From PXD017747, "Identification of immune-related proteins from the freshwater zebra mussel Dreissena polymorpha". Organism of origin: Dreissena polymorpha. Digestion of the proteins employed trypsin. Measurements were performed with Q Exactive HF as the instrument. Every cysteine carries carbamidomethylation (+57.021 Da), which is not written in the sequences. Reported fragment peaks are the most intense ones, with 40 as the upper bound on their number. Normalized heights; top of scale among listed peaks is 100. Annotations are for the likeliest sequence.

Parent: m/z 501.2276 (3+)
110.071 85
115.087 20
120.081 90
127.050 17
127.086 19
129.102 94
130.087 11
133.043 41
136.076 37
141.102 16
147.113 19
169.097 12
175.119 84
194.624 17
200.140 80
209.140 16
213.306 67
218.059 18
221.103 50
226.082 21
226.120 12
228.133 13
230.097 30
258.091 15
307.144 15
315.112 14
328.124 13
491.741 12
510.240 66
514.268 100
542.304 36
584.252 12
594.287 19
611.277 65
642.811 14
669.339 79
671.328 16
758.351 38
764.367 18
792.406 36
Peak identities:
m/z 514.268: y10++
m/z 175.119: y1
m/z 133.043: a1
m/z 594.287: y11++
m/z 218.059: b2
m/z 194.624: y3++
m/z 671.328: y13++
m/z 315.112: b3
m/z 642.811: y12++
m/z 226.120: internal-PAG
ID: CGPCPAGLEGDGRR, 0.90
Mods: only the fixed ones | Precursor error: +3.2 ppm | Matched intensity: 23% | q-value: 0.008 | Organism: Dreissena polymorpha | Neutral mass: 1500.661 Da | Residues the ladder does not order: P5-D11, G12-R13